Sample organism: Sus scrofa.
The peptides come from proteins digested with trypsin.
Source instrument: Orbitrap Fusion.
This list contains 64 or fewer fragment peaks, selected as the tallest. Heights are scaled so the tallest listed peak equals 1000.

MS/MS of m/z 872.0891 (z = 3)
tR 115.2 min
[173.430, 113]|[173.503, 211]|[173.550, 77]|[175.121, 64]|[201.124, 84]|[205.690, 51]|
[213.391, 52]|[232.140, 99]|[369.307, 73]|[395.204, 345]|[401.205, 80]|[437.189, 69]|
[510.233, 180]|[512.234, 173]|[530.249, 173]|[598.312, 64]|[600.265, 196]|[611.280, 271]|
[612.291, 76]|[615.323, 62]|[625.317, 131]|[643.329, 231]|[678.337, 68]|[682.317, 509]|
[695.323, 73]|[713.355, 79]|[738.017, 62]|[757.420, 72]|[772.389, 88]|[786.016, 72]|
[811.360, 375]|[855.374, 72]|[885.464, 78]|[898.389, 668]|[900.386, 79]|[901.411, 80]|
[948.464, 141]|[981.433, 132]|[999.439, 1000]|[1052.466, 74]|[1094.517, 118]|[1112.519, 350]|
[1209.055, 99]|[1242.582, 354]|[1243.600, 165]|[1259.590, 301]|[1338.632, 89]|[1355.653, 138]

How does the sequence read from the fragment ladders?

A neutral mass of 2613.245 Da follows from the precursor at m/z 872.0891 with charge 3+.

The y ions, taken from the C-terminus, build up from water plus a proton (19.018):
y1 175.121: +156.103 = R
y2 232.140: +57.019 = G
y3 395.204: +163.064 = Y
y4 510.233: +115.029 = D
y5 611.280: +101.047 = T
y6 682.317: +71.037 = A
y7 811.360: +129.043 = E
y8 898.389: +87.029 = S
y9 999.439: +101.050 = T
y10 1112.519: +113.080 = L/I
y11 1259.590: +147.071 = F
From the last y ion up to MH+: 1354.66 = a gap that this step does not resolve

Reading from the N-terminal end, the b series starts at a proton (1.007):
b2 201.124: +200.117 = possibly L/I + S, or T + V (order not shown)
b4 401.205: +200.081 = possibly A + E (order not shown)
b5 530.249: +129.044 = E
b6 643.329: +113.080 = L/I
b8 885.464: +242.135 = possibly E + L/I, or K + N (order not shown)
b? 1242.582: +357.118 = a gap that this step does not resolve
b? 1355.653: +113.071 = L/I

Result: <gap 200.117><gap 200.081>EL<gap 242.135><gap 357.118>LFLTSEATDYGR, incomplete where a mass is shown. I and L are not distinguished.

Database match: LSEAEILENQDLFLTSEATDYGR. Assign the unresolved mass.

200.117 = LS (calculated 200.116)
200.081 = EA (calculated 200.080)
242.135 = LE (calculated 242.127)
357.118 = NQD (calculated 357.128)
The whole peptide comes to 2613.245 Da, against 2613.245 measured.

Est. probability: 99%
Assigned peaks: {"175.121": "y1", "201.124": "b2", "232.140": "y2", "395.204": "y3", "401.205": "b4", "510.233": "y4", "512.234": "b5-H2O", "530.249": "b5", "611.280": "y5", "625.317": "b6-H2O", "643.329": "b6", "678.337": "y12-NH3²⁺", "682.317": "y6", "811.360": "y7", "885.464": "b8", "898.389": "y8", "981.433": "y9-H2O", "999.439": "y9", "1094.517": "y10-H2O", "1112.519": "y10", "1242.582": "b11", "1259.590": "y11", "1338.632": "b12-NH3", "1355.653": "b12"}